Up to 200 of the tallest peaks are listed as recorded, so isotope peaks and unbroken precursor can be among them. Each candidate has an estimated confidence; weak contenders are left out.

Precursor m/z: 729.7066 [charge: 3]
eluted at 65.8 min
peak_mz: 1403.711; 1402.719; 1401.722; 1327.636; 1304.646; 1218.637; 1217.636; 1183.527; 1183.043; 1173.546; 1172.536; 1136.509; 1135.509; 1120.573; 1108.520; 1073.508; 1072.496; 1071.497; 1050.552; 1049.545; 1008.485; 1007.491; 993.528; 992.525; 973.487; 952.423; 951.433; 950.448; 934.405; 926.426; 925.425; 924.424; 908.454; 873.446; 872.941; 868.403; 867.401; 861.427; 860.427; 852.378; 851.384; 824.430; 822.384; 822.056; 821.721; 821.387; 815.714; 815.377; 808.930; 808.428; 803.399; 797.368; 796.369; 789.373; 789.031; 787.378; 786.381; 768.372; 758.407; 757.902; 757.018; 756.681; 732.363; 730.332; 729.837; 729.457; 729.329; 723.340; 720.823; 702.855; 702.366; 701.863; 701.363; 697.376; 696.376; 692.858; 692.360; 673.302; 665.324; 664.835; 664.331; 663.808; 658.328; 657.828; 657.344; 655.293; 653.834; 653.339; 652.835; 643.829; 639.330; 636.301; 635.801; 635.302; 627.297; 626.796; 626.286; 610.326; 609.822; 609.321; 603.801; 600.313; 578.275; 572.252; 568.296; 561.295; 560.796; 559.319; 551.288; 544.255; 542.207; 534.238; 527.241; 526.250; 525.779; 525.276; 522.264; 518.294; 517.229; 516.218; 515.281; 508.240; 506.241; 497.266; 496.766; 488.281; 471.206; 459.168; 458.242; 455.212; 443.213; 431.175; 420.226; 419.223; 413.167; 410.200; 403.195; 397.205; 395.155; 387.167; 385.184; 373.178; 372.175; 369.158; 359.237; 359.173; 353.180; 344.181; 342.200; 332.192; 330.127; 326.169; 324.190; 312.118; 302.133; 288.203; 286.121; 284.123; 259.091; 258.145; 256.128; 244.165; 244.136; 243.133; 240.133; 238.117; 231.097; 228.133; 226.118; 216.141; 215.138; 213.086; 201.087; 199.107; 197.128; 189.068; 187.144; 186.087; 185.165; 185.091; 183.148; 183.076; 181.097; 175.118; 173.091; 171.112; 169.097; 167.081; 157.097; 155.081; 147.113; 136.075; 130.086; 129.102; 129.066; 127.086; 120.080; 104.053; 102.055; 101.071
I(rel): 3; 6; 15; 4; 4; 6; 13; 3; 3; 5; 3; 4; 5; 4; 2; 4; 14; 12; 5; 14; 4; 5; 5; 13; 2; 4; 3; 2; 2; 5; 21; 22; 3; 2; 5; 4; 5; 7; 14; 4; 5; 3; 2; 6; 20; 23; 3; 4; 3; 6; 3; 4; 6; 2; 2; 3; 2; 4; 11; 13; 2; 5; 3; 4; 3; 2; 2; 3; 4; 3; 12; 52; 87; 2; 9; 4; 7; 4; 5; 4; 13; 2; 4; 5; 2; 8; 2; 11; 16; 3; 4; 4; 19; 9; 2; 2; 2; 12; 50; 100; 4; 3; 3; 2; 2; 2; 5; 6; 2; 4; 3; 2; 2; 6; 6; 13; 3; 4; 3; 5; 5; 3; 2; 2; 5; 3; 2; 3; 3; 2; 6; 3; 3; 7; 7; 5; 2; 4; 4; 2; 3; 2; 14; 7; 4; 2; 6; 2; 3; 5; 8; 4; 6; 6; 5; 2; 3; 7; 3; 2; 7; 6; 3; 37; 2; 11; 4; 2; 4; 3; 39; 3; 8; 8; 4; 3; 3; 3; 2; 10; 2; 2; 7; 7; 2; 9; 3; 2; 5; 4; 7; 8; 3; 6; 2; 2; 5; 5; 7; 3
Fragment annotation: 175.118 y1 +R, 288.203 y2 +L, 359.237 y3 +A, 488.281 y4 +E, 559.319 y5 +A, 696.376 y6 +H, 824.430 y7 +Q, 992.525 y9 +PA, 496.766 y9(2+), 1049.545 y10 +G, 525.276 y10(2+), 1120.573 y11 +A, 560.796 y11(2+), 1217.636 y12 +P, 609.321 y12(2+), 652.835 y13(2+) +S, 1401.722 y14 +P, 701.363 y14(2+), 757.902 y15(2+) +L, 808.428 y16(2+) +T, 872.941 y17(2+) +E, 243.133 b2 +LE, 372.175 b3 +E, 443.213 b4 +A, 572.252 b5 +E, 673.302 b6 +T, 786.381 b7 +L, 950.448 b19(2+), 600.313 y12-H2O(2+), 643.829 y13-H2O(2+), 692.360 y14-H2O(2+), 655.293 b6-H2O, 768.372 b7-H2O, 215.138 a2, 344.181 a3, 544.255 a5, 127.086 int(GP-CO), 129.066 int(AG), 155.081 int(GP), 157.097 int(PS-CO), 167.081 int(PS-H2O), 169.097 int(PA), 173.091 int(EA-CO), 183.076 int(EA-H2O), 185.091 int(PS), 201.087 int(EA), 213.086 int(ET-H2O), 226.118 int(PAG), 231.097 int(ET), 238.117 int(SPA-H2O), 256.128 int(SPA), 259.091 int(EE), 284.123 int(AET-H2O), 302.133 int(AET), 312.118 int(EEA-H2O), 330.127 int(EEA), 353.180 int(PSPA), 410.200 int(PSPAG), 431.175 int(EAET), 459.168 int(EEAE), 522.264 int(PAGPAQ), 101.071 Q immonium, 102.055 E immonium, 216.141 a2 isotope, 244.136 b2 isotope, 373.178 b3 isotope, 497.266 y9(2+) isotope, 525.779 y10(2+) isotope, 561.295 y11(2+) isotope, 609.822 y12(2+) isotope, 610.326 y12(2+) 2nd isotope, 653.339 y13(2+) isotope, 653.834 y13(2+) 2nd isotope, 692.858 y14-H2O(2+) isotope, 697.376 y6 isotope, 701.863 y14(2+) isotope, 702.366 y14(2+) 2nd isotope, 758.407 y15(2+) isotope, 808.930 y16(2+) isotope, 873.446 y17(2+) isotope, 993.528 y9 isotope, 1050.552 y10 isotope, 1218.637 y12 isotope, 1402.719 y14 isotope, 1403.711 y14 2nd isotope
Sequence: LEEAETLPSPAGPAQHAEALR
Confidence: 0.99
Also possible: none close
Molecular formula: C94H151N27O33 | Precursor mass error: +0.6 ppm | Share of listed intensity explained: 59% | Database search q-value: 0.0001 | Precursor neutral mass: 2186.098 Da | Order not fixed by the main ion series: L1-E2, P13-A14

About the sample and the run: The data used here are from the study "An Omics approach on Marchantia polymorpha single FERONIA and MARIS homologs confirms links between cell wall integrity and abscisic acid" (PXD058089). The sample under study is from Marchantia polymorpha. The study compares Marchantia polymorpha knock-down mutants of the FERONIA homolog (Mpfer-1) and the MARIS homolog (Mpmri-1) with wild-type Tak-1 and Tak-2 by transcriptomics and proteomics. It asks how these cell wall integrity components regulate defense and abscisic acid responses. enzyme=trypsin. Tandem mass spectra were obtained on Q Exactive Plus by means of HCD fragmentation.